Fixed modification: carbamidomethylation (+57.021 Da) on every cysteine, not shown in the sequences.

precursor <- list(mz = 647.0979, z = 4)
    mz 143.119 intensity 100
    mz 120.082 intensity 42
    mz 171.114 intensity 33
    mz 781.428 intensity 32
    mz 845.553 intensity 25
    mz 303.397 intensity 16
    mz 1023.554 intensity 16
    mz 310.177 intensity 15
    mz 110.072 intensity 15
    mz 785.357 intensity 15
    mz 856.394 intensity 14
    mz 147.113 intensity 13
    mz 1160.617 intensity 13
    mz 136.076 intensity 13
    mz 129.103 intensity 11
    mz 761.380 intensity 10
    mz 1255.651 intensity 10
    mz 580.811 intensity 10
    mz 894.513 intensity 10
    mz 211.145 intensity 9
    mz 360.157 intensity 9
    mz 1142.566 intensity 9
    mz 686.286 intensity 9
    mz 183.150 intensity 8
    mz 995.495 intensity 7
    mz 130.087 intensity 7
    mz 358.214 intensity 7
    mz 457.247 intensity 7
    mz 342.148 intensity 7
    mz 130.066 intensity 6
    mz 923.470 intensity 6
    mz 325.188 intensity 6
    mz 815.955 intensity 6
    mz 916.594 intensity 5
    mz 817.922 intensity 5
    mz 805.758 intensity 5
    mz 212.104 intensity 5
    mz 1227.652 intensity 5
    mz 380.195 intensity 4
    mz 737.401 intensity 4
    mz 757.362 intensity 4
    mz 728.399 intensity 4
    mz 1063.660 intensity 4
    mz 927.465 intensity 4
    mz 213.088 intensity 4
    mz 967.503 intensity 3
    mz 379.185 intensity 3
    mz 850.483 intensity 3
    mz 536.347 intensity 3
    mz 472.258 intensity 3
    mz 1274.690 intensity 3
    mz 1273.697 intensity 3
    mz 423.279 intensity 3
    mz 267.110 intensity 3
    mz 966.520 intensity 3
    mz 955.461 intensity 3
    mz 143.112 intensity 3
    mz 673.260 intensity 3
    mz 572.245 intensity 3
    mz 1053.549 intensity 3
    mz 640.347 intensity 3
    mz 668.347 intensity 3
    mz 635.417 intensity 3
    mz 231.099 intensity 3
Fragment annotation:
* 147.113 = y(1)
* 310.177 = y(2)
* 457.247 = y(3)
* 781.428 = y(6)
* 894.513 = y(7)
* 1023.554 = y(8)
* 1160.617 = y(9)
* 580.811 = y(9)++
* 1273.697 = y(10)
* 815.955 = y(13)++
* 805.758 = y(21)+++
* 171.114 = b(2)
* 856.394 = b(9)
* 955.461 = b(10)
* 129.103 = y(1)-H2O
* 130.087 = y(1)-NH3
* 143.119 = a(2)
* 927.465 = a(10)
* 183.150 = internal-PI-CO
* 211.145 = internal-PI
* 212.104 = internal-PN
* 267.110 = internal-HE
* 325.188 = internal-IPN
* 358.214 = internal-PIF
* 380.195 = internal-LHE
* 472.258 = internal-PNLF
* 737.401 = internal-PIFLHE
* 110.072 = Imm-H
* 120.082 = Imm-F
* 136.076 = Imm-Y
* 1274.690 = y(10) iso1
Proposed peptide: AVADGRGDNVPIFLHEIPNLFYK
Posterior probability: 0.99
Competing matches: none close
Error: +7.2 ppm
Bond coverage: 11 of 22
Protein match: GM14349p (anon-WO0153538.36, Q9VAC1)
Position in protein: 128-150
Order taken from the database: A1-V2, A3-N9, P11-F13, P18-L20
Likely co-fragmented peptide: ETFAPIVYILK (2+), giving b(2) 231.099, y(4) 536.347, y(5) 635.417, y(7) 845.553, y(8) 916.594, y(9) 1063.660

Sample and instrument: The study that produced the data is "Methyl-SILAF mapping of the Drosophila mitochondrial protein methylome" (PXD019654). The sample is from Drosophila melanogaster. Proteins were digested with trypsin. Dissociation method: HCD.